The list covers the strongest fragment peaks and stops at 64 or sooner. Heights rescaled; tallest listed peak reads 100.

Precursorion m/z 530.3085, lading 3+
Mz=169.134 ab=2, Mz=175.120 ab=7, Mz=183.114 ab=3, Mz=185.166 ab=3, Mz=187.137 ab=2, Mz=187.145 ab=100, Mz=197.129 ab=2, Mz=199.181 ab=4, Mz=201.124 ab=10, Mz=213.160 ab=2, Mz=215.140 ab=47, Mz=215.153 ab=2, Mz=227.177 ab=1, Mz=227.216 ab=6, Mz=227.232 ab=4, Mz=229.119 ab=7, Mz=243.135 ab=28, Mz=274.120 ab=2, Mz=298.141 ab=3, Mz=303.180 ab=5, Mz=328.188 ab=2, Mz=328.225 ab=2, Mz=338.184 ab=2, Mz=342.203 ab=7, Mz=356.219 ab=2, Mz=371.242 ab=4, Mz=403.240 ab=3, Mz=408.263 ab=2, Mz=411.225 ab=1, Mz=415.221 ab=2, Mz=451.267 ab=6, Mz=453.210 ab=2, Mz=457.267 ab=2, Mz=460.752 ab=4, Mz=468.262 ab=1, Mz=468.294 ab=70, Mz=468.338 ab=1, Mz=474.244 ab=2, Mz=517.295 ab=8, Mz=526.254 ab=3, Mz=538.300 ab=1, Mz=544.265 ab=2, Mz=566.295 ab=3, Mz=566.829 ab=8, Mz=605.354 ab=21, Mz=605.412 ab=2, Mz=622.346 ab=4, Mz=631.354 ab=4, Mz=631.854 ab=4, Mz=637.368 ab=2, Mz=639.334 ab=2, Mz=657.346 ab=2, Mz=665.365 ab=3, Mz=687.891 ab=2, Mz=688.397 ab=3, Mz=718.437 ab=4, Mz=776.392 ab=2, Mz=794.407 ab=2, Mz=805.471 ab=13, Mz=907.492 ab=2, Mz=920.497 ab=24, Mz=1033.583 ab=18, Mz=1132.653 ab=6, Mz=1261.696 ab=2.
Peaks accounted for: 175.120 = y1; 183.114 = int SL-H2O; 185.166 = int VL-CO; 187.145 = a2; 197.129 = b2-H2O; 199.181 = int LL-CO; 201.124 = int SL; 213.160 = int VL; 215.140 = b2; 227.177 = int LL; 229.119 = int EV; 243.135 = int LE; 303.180 = y5²⁺; 328.188 = int VLD; 328.225 = b3; 338.184 = int SLH; 342.203 = int LEV; 356.219 = int LLE; 371.242 = y3; 403.240 = y7²⁺; 415.221 = int VLDS; 451.267 = y4-NH3; 453.210 = int DSLH; 457.267 = b4; 460.752 = y8²⁺; 468.294 = y4; 517.295 = y9²⁺; 566.829 = y10²⁺; 605.354 = y5; 622.346 = y11-H2O²⁺; 631.354 = y11²⁺; 631.854 = y11²⁺ iso1; 687.891 = y12²⁺; 688.397 = y12²⁺ iso1; 718.437 = y6; 805.471 = y7; 920.497 = y8; 1033.583 = y9; 1132.653 = y10; 1261.696 = y11
Interpretation: TLLEVLDSLHPPVR - very strong
Molecular formula: C72H121N19O21
Mass error: +3.3 ppm
Intensity explained: 89%
Bond coverage: 11 of 13
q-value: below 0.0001
Protein match: Elongation factor 1-alpha (eef1a1l3, Q7ZWA1)

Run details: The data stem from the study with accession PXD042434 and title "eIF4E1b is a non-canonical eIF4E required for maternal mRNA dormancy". Sample from Danio rerio. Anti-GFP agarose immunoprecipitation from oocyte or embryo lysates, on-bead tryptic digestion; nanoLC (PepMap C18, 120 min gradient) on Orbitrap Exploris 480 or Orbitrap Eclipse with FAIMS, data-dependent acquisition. The protein sample was treated with trypsin for digestion. Fragment ions were generated by HCD.